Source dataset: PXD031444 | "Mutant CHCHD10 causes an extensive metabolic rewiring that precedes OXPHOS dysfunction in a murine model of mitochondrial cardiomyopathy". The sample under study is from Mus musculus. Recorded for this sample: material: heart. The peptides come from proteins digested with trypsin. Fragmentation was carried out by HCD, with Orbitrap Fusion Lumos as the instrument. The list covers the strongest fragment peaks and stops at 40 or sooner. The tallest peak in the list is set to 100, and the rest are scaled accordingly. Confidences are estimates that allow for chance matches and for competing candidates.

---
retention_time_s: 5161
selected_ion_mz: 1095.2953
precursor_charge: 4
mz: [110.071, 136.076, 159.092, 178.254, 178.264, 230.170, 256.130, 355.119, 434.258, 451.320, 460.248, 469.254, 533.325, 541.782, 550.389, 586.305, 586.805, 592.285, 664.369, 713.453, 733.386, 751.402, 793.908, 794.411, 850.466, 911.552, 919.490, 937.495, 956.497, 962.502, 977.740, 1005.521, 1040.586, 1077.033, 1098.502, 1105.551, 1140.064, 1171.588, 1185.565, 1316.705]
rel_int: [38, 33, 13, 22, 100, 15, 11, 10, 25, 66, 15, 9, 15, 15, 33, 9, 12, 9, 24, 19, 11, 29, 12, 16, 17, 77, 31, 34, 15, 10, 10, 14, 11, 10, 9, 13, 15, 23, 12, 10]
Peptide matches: {"[TMTpro]-EVMSVSYASTNLEWLHGC[Carbamidomethyl]PPPYHTFEEPTYVK[TMTpro] at M+1": "weak, 60%", "[TMTpro]-EVMSVSYASTN[Deamidated]LEWLHGC[Carbamidomethyl]PPPYHTFEEPTYVK[TMTpro]": "very weak, 20%"}
The extra dalton could be deamidation or an isotope peak.
Fragment assignments, taking the likeliest candidate: imm. H 110.071, imm. Y 136.076, imm. W 159.092, int. HGC[Carbamidomethyl] 355.119, b1 434.258, y1 451.320, b2 533.325, y2 550.389, int. PPPYH 592.285, b3 664.369, y3 713.453, b4-H2O 733.386, b4 751.402, b5 850.466, y5 911.552, b6-H2O 919.490, b6 937.495, y13++ 956.497, y6 1040.586, b8 1171.588, y8 1316.705